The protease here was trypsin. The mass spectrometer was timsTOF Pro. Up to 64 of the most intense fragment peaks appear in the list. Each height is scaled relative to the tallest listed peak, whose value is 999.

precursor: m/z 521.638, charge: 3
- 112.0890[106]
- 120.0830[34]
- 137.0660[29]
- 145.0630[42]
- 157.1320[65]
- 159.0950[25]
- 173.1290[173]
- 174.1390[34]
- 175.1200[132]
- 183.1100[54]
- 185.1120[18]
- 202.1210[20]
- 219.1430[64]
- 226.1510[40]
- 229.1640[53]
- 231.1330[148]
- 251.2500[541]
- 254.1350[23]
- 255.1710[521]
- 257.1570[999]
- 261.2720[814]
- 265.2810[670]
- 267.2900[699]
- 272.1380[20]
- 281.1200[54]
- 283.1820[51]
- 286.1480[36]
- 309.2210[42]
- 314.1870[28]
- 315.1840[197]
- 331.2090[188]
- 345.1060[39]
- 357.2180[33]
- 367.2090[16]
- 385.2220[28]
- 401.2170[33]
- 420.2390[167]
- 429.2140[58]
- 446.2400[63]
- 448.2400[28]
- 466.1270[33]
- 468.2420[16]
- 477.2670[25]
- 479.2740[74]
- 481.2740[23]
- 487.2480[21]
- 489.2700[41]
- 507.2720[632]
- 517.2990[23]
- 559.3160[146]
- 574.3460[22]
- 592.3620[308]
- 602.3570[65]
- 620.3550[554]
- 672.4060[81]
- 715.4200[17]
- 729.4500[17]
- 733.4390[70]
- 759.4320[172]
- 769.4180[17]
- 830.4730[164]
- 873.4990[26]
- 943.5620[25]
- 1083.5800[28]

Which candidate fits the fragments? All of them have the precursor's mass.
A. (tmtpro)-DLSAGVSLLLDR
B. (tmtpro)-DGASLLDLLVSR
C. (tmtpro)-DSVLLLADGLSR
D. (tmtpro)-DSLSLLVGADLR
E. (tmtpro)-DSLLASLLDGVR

E, that is, (tmtpro)-DSLLASLLDGVR. Matched ions (b and y): 5 for A, 3 for B, 3 for C, 6 for D and 12 for E.

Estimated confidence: confident
Labelled peaks: [(175.1200, "y1"), (331.2090, "y3"), (446.2400, "y4"), (559.3160, "y5"), (672.4060, "y6"), (759.4320, "y7"), (830.4730, "y8"), (943.5620, "y9"), (420.2390, "b1"), (507.2720, "b2"), (620.3550, "b3"), (733.4390, "b4"), (257.1570, "y2-17"), (314.1870, "y3-17"), (429.2140, "y4-17"), (489.2700, "b2-18"), (602.3570, "b3-18"), (715.4200, "b4-18"), (873.4990, "b6-18"), (479.2740, "a2"), (592.3620, "a3")]